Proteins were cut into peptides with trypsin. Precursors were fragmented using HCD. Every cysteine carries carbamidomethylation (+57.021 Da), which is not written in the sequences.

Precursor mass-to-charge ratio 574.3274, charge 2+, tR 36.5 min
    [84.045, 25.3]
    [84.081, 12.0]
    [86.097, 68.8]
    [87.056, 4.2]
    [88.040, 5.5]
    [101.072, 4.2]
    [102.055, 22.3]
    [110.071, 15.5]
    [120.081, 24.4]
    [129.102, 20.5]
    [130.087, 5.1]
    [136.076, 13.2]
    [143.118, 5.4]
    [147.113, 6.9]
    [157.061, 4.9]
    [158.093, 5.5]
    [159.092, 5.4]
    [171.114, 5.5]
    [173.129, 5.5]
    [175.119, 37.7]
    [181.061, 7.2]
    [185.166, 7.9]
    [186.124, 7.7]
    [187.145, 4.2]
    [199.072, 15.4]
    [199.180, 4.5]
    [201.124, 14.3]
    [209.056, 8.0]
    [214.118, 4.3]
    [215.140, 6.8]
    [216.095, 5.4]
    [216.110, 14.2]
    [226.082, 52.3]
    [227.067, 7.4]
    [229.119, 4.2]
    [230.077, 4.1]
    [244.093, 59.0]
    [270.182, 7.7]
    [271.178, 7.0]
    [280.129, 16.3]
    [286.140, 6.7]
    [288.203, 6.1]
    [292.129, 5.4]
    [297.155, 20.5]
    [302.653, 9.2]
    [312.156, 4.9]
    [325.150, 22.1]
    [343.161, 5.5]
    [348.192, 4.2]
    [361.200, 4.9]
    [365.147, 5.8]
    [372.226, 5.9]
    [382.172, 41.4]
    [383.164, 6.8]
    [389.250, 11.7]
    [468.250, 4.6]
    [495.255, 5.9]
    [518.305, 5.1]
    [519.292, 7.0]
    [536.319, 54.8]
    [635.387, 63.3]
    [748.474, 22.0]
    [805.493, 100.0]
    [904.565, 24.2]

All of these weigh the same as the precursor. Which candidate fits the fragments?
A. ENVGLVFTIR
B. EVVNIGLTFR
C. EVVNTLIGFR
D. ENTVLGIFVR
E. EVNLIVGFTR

Choose A, ENVGLVFTIR.

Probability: 99%
Matched peaks:
mz,ion
805.493,y7
86.097,Imm-L/I
635.387,y5
244.093,b2
536.319,y4
226.082,b2-H2O
382.172,b4-H2O
175.119,y1
84.045,Imm-E-H2O
120.081,Imm-F
904.565,y8
102.055,a1
325.150,b3-H2O
748.474,y6
389.250,y3
270.182,internal VGL
186.124,internal NV-CO
227.067,b2-NH3
519.292,y4-NH3
271.178,y2-NH3
215.140,internal TI
288.203,y2
495.255,b5-H2O
372.226,y3-NH3
171.114,internal GL
343.161,b3
158.093,y1-NH3
216.095,a2
143.118,internal GL-CO
518.305,y4-H2O
214.118,internal NV
87.056,Imm-N
348.192,internal VFT
187.145,internal TI-CO